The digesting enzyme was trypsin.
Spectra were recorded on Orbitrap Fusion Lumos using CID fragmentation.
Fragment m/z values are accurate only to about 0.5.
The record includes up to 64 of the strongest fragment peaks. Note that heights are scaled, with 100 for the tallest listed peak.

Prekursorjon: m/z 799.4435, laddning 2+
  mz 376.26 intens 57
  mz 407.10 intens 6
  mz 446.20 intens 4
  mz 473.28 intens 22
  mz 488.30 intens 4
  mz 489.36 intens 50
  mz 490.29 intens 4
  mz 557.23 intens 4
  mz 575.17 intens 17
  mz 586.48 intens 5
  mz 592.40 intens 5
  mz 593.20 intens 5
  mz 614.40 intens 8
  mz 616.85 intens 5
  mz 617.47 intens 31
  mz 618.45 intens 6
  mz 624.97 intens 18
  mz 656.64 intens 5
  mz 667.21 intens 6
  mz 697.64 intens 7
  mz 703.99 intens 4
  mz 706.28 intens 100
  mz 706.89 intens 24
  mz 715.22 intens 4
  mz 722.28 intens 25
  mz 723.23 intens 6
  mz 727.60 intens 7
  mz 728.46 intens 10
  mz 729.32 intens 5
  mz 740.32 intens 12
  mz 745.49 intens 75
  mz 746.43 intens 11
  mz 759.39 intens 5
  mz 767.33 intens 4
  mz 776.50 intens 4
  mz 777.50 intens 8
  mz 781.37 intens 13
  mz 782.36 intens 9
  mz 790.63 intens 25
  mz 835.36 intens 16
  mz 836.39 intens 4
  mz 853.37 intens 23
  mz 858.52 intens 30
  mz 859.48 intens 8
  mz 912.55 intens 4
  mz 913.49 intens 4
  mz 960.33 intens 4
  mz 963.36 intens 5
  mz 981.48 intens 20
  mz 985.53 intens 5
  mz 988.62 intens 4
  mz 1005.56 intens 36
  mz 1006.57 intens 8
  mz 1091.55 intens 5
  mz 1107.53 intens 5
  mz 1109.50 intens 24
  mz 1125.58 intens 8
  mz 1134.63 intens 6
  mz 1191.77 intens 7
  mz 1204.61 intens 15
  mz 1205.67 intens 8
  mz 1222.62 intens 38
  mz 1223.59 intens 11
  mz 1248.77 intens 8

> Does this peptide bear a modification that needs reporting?
Yes. Modification(s): a TMT 6/10/11-plex tag on K12.

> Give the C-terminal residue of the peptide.
K = lysine.

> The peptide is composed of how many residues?
The peptide has 12 residues.

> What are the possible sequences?
SVYGGEFIQQLK[+229.1629]
Estimated confidence: 99%

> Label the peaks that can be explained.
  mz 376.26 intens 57 y1
  mz 407.10 intens 6 b4
  mz 446.20 intens 4 b5-18
  mz 473.28 intens 22 unknown
  mz 488.30 intens 4 unknown
  mz 489.36 intens 50 y2
  mz 490.29 intens 4 y2 M+1
  mz 557.23 intens 4 unknown
  mz 575.17 intens 17 b6-18
  mz 586.48 intens 5 unknown
  mz 592.40 intens 5 unknown
  mz 593.20 intens 5 b6
  mz 614.40 intens 8 unknown
  mz 616.85 intens 5 unknown
  mz 617.47 intens 31 y3
  mz 618.45 intens 6 y3 M+1
  mz 624.97 intens 18 y9^2+
  mz 656.64 intens 5 unknown
  mz 667.21 intens 6 unknown
  mz 697.64 intens 7 unknown
  mz 703.99 intens 4 unknown
  mz 706.28 intens 100 y10^2+
  mz 706.89 intens 24 unknown
  mz 715.22 intens 4 unknown
  mz 722.28 intens 25 b7-18
  mz 723.23 intens 6 b7-18 M+1
  mz 727.60 intens 7 unknown
  mz 728.46 intens 10 y4-17
  mz 729.32 intens 5 y4-17 M+1
  mz 740.32 intens 12 b7
  mz 745.49 intens 75 y4
  mz 746.43 intens 11 y4 M+1
  mz 759.39 intens 5 unknown
  mz 767.33 intens 4 unknown
  mz 776.50 intens 4 unknown
  mz 777.50 intens 8 unknown
  mz 781.37 intens 13 unknown
  mz 782.36 intens 9 unknown
  mz 790.63 intens 25 parent-18^2+
  mz 835.36 intens 16 b8-18
  mz 836.39 intens 4 b8-18 M+1
  mz 853.37 intens 23 b8
  mz 858.52 intens 30 y5
  mz 859.48 intens 8 y5 M+1
  mz 912.55 intens 4 unknown
  mz 913.49 intens 4 unknown
  mz 960.33 intens 4 unknown
  mz 963.36 intens 5 b9-18
  mz 981.48 intens 20 b9
  mz 985.53 intens 5 unknown
  mz 988.62 intens 4 y6-17
  mz 1005.56 intens 36 y6
  mz 1006.57 intens 8 y6 M+1
  mz 1091.55 intens 5 b10-18
  mz 1107.53 intens 5 unknown
  mz 1109.50 intens 24 b10
  mz 1125.58 intens 8 unknown
  mz 1134.63 intens 6 y7
  mz 1191.77 intens 7 y8
  mz 1204.61 intens 15 b11-18
  mz 1205.67 intens 8 unknown
  mz 1222.62 intens 38 b11
  mz 1223.59 intens 11 b11 M+1
  mz 1248.77 intens 8 y9

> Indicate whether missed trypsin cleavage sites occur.
None.

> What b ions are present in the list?
b4, b6, b7, b8, b9, b10 and b11.

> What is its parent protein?
Regulation of nuclear pre-mRNA domain-containing protein 1B (RPRD1B, Q9NQG5), residues 115 to 126.